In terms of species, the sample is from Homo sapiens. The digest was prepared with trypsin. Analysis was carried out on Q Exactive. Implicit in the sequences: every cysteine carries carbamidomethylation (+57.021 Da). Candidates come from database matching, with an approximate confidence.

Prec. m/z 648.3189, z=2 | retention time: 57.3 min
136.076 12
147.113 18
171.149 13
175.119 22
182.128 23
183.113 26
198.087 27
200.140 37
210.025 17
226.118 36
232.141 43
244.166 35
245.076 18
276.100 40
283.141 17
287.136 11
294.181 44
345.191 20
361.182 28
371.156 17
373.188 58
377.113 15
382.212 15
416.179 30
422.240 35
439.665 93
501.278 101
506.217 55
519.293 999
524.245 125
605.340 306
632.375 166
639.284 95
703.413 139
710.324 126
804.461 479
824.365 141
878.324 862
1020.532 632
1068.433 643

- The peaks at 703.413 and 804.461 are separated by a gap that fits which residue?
  Difference 101.048, in line with threonine (T) (residue mass 101.048).

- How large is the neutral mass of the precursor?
  Taking the proton mass 1.00728 off the m/z and then multiplying by 2 gives 1294.623 Da.

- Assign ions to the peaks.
  147.113	y1 +K
294.181	y2 +F
422.240	y4 +GA
519.293	y5 +P
632.375	y6 +L
703.413	y7 +A
804.461	y8 +T
1020.532	y10 +SE
276.100	b3 +AGM(+15.99)
226.118	int(PGA)
373.188	int(PGAF)

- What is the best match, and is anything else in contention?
  AGM(+15.99)SETALPGAFK
Estimated probability: 0.99

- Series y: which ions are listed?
  y1, y2, y4, y5, y6, y7, y8 and y10.

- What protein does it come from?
  Myosin-9 (MYH9, P35579), residues 625 to 637.

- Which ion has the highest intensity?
  It is y5 at m/z 519.293: the last 5 residues (PGAFK), charge 1+.

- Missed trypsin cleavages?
  No missed cleavages.